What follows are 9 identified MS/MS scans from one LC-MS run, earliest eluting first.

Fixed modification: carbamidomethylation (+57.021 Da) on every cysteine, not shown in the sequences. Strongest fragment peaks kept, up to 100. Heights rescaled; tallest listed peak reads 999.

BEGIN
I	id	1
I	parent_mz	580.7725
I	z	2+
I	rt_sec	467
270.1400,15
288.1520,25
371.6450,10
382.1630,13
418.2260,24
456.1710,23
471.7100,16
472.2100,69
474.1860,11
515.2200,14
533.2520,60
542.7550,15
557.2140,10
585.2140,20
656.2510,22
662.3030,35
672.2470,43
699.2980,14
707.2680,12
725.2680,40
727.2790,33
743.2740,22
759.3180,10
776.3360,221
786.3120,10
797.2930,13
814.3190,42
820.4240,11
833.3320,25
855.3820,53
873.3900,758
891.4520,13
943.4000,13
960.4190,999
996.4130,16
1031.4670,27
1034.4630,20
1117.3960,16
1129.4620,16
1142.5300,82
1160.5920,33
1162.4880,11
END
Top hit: SISPNEDEAAK
Probability: 99%
Mods: none | Precursor neutral mass: 1159.530 Da | Order not fixed by the main ion series: S1-I2, N5-E6, E8-A9, A10-K11
Assigned peaks: 418.2260 is y4; 533.2520 is y5; 776.3360 is y7; 873.3900 is y8; 960.4190 is y9; 288.1520 is b3; 943.4000 is b9; 759.3180 is y7-NH3; 855.3820 is y8-H2O; 471.7100 is y9-H2O 2+; 270.1400 is b3-H2O; 996.4130 is b10-H2O; 456.1710 is internal PNED; 585.2140 is internal PNEDE; 656.2510 is internal PNEDEA

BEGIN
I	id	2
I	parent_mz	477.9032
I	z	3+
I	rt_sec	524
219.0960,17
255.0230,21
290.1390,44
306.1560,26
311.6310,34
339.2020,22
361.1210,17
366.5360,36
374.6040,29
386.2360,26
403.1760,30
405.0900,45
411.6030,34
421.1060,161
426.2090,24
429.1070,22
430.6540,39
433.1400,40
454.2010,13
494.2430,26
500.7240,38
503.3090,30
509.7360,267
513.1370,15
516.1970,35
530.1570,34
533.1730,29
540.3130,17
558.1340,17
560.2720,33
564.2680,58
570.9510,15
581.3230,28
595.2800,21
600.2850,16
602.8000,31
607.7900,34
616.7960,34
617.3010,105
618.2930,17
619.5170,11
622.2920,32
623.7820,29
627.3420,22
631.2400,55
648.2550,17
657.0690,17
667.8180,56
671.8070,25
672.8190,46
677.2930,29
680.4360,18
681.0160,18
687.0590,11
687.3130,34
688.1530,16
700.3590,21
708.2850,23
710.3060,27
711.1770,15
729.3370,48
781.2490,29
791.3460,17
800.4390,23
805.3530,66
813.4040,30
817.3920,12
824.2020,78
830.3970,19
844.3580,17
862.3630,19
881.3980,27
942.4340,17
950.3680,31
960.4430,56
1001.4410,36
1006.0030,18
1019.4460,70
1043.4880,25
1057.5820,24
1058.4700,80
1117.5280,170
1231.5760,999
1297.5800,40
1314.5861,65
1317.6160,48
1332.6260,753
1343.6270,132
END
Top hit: VTNVGRPSMAEDR
Probability: 90%
Mods: none | Precursor neutral mass: 1430.688 Da | Order not fixed by the main ion series: G5-R6, S8-E11, D12-R13
Assigned peaks: 290.1390 is y2; 708.2850 is y6; 805.3530 is y7; 403.1760 is y7 2+; 509.7360 is y9 2+; 1117.5280 is y10; 1231.5760 is y11; 1332.6260 is y12; 627.3420 is b6; 1001.4410 is y9-NH3; 500.7240 is y9-H2O 2+

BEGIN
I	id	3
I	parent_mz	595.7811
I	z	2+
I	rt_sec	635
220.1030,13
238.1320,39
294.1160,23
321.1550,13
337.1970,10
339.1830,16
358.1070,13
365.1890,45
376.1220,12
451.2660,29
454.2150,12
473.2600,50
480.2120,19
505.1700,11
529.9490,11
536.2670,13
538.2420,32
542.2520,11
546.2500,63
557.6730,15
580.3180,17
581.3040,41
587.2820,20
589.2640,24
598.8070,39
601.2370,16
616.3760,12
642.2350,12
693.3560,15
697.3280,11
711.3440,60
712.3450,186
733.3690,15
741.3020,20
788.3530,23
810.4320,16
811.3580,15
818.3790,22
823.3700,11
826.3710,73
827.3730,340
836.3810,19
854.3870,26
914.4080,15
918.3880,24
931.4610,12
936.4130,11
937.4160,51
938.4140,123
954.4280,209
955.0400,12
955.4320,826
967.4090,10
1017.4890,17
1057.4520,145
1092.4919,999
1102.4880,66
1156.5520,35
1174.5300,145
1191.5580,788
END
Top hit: VHQDMELYR
Probability: 90%
Mods: none | Precursor neutral mass: 1189.548 Da | Order not fixed by the main ion series: L7-R9
Assigned peaks: 451.2660 is y3; 580.3180 is y4; 711.3440 is y5; 826.3710 is y6; 954.4280 is y7; 546.2500 is y8 2+; 365.1890 is b3; 480.2120 is b4; 321.1550 is y2-NH3; 936.4130 is y7-H2O; 937.4160 is y7-NH3; 337.1970 is a3; 587.2820 is parent-NH3 2+

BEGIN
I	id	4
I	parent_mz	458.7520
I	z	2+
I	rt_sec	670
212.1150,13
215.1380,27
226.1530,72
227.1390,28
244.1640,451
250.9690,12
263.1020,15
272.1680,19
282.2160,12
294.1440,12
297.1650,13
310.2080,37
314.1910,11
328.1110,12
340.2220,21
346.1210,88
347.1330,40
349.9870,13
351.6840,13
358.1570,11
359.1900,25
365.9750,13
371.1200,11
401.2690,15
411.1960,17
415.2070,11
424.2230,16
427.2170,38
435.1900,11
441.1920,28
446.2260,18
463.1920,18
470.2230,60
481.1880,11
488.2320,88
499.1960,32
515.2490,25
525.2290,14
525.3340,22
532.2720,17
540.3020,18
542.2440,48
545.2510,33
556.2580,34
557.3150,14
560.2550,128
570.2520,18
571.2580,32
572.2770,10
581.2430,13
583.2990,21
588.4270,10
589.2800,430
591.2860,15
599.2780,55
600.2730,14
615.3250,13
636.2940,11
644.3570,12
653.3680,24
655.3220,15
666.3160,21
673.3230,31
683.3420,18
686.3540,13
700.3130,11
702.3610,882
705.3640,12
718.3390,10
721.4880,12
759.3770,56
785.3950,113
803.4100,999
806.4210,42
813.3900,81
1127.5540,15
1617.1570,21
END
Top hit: ITITEDPK
Probability: 99%
Mods: none | Precursor neutral mass: 915.489 Da | Order not fixed by the main ion series: P7-K8
Assigned peaks: 244.1640 is y2; 359.1900 is y3; 488.2320 is y4; 589.2800 is y5; 702.3610 is y6; 351.6840 is y6 2+; 803.4100 is y7; 215.1380 is b2; 226.1530 is y2-H2O; 227.1390 is y2-NH3; 470.2230 is y4-H2O; 785.3950 is y7-H2O; 310.2080 is b3-H2O; 540.3020 is b5-H2O; 655.3220 is b6-H2O; 328.1110 is internal TED-H2O; 346.1210 is internal TED

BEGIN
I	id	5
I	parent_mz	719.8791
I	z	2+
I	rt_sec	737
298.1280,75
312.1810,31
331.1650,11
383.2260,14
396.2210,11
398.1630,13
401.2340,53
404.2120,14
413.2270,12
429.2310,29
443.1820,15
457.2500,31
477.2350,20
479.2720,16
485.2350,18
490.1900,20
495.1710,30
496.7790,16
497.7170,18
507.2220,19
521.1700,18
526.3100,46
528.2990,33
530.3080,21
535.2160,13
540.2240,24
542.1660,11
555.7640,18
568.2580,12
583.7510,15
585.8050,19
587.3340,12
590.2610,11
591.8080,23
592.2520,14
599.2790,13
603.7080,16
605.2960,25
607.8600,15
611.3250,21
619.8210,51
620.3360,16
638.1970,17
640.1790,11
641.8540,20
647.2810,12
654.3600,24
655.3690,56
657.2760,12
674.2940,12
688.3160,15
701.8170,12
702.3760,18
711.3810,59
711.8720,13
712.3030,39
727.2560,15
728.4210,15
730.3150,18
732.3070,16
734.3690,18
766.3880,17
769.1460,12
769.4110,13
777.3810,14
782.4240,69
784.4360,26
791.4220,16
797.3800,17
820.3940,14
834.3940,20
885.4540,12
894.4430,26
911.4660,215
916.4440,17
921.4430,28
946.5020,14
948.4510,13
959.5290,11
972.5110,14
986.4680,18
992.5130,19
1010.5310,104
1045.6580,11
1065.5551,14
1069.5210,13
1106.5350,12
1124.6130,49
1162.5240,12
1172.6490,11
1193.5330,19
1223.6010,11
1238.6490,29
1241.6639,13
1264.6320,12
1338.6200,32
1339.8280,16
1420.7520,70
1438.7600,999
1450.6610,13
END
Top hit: VTDLVEQQTLHR
Probability: 99%
Mods: none | Precursor neutral mass: 1437.744 Da | Order not fixed by the main ion series: V1-T2, D3-L4, T9-L10
Assigned peaks: 312.1810 is y2; 526.3100 is y4; 654.3600 is y5; 782.4240 is y6; 911.4660 is y7; 1010.5310 is y8; 1238.6490 is y10; 619.8210 is y10 2+; 429.2310 is b4; 528.2990 is b5; 1264.6320 is b11; 894.4430 is y7-NH3; 992.5130 is y8-H2O; 611.3250 is y10-NH3 2+; 401.2340 is a4; 711.3810 is parent-NH3 2+; 1438.7600 is parent; 485.2350 is internal VEQQ

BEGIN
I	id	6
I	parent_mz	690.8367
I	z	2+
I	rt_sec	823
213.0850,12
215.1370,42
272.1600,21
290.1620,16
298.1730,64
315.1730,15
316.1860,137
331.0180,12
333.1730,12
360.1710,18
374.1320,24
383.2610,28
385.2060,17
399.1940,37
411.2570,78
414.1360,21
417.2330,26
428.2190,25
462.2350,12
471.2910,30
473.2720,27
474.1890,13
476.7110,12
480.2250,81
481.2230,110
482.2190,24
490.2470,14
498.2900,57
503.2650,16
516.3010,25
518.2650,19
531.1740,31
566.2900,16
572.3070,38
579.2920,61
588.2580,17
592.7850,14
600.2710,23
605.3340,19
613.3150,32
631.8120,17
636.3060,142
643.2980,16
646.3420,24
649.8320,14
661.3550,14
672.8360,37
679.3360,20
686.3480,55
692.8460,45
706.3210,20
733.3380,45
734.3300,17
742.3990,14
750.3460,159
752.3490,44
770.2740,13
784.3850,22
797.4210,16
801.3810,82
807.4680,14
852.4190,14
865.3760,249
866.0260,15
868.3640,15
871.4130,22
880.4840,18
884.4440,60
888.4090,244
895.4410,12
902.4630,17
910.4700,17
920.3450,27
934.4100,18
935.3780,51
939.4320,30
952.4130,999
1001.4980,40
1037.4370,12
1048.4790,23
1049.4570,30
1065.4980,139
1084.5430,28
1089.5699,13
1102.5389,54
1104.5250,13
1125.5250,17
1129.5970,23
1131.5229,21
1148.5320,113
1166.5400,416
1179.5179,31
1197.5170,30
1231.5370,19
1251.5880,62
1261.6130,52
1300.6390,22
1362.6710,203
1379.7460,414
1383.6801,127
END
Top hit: TLTISDNGVGM[+15.9949]TR
Probability: 99%
Mods: oxidation on M11 | Precursor neutral mass: 1379.659 Da | Order not fixed by the main ion series: T1-L2, G10-R13
Assigned peaks: 480.2250 is y4; 579.2920 is y5; 636.3060 is y6; 750.3460 is y7; 865.3760 is y8; 952.4130 is y9; 476.7110 is y9 2+; 1065.4980 is y10; 1166.5400 is y11; 215.1370 is b2; 316.1860 is b3; 516.3010 is b5; 733.3380 is y7-NH3; 801.3810 is y8-CH4SO; 888.4090 is y9-CH4SO; 934.4100 is y9-H2O; 935.3780 is y9-NH3; 1001.4980 is y10-CH4SO; 1048.4790 is y10-NH3; 1102.5389 is y11-CH4SO; 1148.5320 is y11-H2O; 1261.6130 is y12-H2O; 631.8120 is y12-NH3 2+; 298.1730 is b3-H2O; 411.2570 is b4-H2O; 498.2900 is b5-H2O; 613.3150 is b6-H2O; 784.3850 is b8-H2O; 884.4440 is b9-NH3; 374.1320 is internal SDNG

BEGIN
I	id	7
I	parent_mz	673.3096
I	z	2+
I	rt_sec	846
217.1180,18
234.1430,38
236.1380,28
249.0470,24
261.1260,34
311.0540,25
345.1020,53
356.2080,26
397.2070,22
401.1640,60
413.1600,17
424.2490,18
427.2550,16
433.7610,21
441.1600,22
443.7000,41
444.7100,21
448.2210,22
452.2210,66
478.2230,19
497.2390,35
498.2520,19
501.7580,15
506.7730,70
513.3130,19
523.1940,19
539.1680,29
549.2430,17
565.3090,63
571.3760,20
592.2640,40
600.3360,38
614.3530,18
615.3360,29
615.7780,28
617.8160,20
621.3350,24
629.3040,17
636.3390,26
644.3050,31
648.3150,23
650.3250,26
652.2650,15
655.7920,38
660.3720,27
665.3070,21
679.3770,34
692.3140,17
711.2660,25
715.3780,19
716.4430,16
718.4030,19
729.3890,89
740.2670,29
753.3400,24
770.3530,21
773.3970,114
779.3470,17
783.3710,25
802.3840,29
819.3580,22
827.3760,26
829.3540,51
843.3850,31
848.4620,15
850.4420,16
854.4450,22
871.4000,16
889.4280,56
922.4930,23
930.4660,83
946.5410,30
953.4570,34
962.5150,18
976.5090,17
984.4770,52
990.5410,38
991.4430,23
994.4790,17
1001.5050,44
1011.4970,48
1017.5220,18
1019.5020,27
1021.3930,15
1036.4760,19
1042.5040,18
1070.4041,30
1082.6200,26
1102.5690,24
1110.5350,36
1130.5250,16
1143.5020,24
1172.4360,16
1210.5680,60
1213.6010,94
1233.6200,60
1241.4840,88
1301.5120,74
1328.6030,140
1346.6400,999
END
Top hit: DNDIDHALNYR
Probability: 90%
Mods: none | Precursor neutral mass: 1344.605 Da | Order not fixed by the main ion series: D1-D3, N9-R11
Assigned peaks: 452.2210 is y3; 565.3090 is y4; 636.3390 is y5; 773.3970 is y6; 444.7100 is y7 2+; 1001.5050 is y8; 345.1020 is b3; 871.4000 is y7-NH3; 984.4770 is y8-NH3; 441.1600 is b4-NH3

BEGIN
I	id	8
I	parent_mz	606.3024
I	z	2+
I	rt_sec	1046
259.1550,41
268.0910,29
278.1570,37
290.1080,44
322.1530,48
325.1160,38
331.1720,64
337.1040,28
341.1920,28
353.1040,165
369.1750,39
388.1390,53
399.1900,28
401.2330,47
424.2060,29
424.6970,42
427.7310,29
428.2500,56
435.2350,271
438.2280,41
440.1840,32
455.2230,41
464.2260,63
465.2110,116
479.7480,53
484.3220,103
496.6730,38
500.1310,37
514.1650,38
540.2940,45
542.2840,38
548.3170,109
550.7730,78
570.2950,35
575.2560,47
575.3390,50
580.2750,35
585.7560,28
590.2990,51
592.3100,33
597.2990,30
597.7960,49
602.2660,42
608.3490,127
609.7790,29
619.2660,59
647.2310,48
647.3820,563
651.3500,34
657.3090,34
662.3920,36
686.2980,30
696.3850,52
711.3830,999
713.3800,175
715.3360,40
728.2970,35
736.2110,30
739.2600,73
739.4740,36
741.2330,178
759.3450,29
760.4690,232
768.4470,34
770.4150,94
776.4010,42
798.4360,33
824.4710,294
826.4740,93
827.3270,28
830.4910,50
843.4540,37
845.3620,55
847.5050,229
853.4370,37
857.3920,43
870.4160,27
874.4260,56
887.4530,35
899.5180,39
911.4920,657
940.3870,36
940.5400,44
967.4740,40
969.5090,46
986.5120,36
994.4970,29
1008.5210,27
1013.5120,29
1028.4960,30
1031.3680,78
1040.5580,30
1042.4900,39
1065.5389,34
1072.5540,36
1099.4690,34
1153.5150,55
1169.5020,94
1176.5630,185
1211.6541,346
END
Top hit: GNESIYLLM[+15.9949]R
Probability: 99%
Mods: oxidation on M9 | Precursor neutral mass: 1210.590 Da | Order not fixed by the main ion series: G1-N2, M9-R10
Assigned peaks: 322.1530 is y2; 435.2350 is y3; 548.3170 is y4; 711.3830 is y5; 824.4710 is y6; 911.4920 is y7; 1040.5580 is y8; 388.1390 is b4; 484.3220 is y4-CH4SO; 647.3820 is y5-CH4SO; 760.4690 is y6-CH4SO; 597.2990 is parent-H2O 2+; 597.7960 is parent-NH3 2+

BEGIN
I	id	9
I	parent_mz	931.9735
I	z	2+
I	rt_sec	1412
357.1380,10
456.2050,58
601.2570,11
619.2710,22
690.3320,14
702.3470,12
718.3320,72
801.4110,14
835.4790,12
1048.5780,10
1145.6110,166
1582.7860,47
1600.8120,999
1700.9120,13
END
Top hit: YVPSGDVPDVVQEAFIK
Probability: 90%
Mods: none | Precursor neutral mass: 1861.932 Da | Order not fixed by the main ion series: Y1-V2, P3-D6, D9-K17
Assigned peaks: 1048.5780 is y9; 1145.6110 is y10; 1600.8120 is y15; 619.2710 is b6; 718.3320 is b7; 1582.7860 is y15-H2O; 601.2570 is b6-H2O; 357.1380 is internal PSGD; 456.2050 is internal PSGDV

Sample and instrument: The proteins underwent trypsin digestion. The peptides were measured on timsTOF Pro.